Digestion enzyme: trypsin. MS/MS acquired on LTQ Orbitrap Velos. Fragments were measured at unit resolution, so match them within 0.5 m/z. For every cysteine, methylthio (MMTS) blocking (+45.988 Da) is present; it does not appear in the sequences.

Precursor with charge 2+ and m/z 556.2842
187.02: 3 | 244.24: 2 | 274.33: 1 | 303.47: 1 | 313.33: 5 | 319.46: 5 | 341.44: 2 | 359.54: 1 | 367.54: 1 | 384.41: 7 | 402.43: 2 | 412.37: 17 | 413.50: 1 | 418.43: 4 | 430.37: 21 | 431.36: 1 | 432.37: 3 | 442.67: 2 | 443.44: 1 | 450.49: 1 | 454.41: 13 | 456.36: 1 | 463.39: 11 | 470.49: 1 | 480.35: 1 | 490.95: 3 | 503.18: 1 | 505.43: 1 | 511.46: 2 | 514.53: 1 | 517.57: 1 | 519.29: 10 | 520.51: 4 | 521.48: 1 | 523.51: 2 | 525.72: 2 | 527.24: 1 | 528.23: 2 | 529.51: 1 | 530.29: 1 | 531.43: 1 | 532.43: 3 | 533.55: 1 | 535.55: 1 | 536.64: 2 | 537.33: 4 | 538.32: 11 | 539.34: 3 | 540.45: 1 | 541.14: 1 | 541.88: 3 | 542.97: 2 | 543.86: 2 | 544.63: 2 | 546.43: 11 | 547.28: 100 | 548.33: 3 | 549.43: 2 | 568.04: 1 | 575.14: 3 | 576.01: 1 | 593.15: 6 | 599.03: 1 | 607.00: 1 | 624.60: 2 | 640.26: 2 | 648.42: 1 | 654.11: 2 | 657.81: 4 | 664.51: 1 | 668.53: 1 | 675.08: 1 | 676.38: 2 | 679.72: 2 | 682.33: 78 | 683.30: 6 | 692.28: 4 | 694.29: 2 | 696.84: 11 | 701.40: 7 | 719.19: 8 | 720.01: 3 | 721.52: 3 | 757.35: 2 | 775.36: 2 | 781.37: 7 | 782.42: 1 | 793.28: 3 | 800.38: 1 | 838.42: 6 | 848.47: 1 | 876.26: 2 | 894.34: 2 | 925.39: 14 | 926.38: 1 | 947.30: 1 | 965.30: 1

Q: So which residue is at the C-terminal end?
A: K = lysine.

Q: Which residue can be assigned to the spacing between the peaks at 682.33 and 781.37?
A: The gap is 99.04, which matches valine (V), residue mass 99.07.

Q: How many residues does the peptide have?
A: Its length is 11 residues.

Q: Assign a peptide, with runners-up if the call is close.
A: ADSGVYTVTAK
Estimated confidence: 99%

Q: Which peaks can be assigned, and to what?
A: y5 (519.29); y6 (682.33); y7 (781.37); y8 (838.42); y9 (925.39); y9++ (463.39); b2 (187.02); b5 (430.37); b6 (593.15); b7 (694.29); b8 (793.28); y9-H2O++ (454.41); b5-H2O (412.37); b6-H2O (575.14); b8-H2O (775.36); parent-H2O++ (547.28); b5-H2O M+1 (413.50); b5 M+1 (431.36); b6-H2O M+1 (576.01); y6 M+1 (683.30); y7 M+1 (782.42); y9 M+1 (926.38)

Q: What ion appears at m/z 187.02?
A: The ion at m/z 187.02 is b2, corresponding to the first 2 residues (AD), charge 1+.